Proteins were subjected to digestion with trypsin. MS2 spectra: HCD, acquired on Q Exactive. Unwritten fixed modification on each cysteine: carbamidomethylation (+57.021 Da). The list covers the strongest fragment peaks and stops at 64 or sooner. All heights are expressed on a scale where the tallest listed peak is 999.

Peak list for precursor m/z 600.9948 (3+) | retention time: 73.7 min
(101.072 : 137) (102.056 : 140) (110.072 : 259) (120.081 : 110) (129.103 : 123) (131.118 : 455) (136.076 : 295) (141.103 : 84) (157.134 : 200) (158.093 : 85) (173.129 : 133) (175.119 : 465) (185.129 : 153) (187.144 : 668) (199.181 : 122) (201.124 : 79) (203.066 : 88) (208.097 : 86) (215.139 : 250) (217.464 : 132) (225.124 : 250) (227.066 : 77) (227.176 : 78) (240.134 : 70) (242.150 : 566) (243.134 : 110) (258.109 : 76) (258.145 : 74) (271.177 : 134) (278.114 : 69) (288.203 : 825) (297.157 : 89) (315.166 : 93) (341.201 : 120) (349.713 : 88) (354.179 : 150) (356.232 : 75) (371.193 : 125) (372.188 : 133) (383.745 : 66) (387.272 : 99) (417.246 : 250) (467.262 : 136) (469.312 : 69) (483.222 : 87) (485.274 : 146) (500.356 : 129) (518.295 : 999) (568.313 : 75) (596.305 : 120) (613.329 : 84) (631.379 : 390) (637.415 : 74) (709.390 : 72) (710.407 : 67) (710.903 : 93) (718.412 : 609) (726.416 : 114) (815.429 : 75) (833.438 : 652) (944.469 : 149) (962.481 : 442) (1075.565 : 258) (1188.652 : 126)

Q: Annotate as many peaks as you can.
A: 175.119 [y1 +R] | 288.203 [y2 +L] | 417.246 [y3 +E] | 518.295 [y4 +T] | 631.379 [y5 +L] | 718.412 [y6 +S] | 833.438 [y7 +D] | 962.481 [y8 +E] | 1075.565 [y9 +L] | 1188.652 [y10 +L] | 242.150 [b2 +IQ] | 371.193 [b3 +E] | 613.329 [b4 +K(+114.04)] | 726.416 [b5 +L] | 158.093 [y1-NH3] | 271.177 [y2-NH3] | 815.429 [y7-H2O] | 944.469 [y8-H2O] | 225.124 [b2-NH3] | 596.305 [b4-NH3] | 709.390 [b5-NH3] | 173.129 [internal SL-CO] | 187.144 [internal LT-CO] | 199.181 [internal LL-CO] | 201.124 [internal SL] | 203.066 [internal DS] | 215.139 [internal LT] | 227.176 [internal LL] | 243.134 [internal LE] | 258.109 [internal QE] | 354.179 [internal EK(+114.04)-H2O] | 356.232 [internal K(+114.04)L] | 372.188 [internal EK(+114.04)] | 467.262 [internal EK(+114.04)L-H2O] | 469.312 [internal K(+114.04)LL] | 485.274 [internal EK(+114.04)L] | 101.072 [imm(Q)] | 102.056 [imm(E)]

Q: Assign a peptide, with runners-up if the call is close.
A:
#1 IQEK(+114.04)LLEDSLTELR (high, 99%)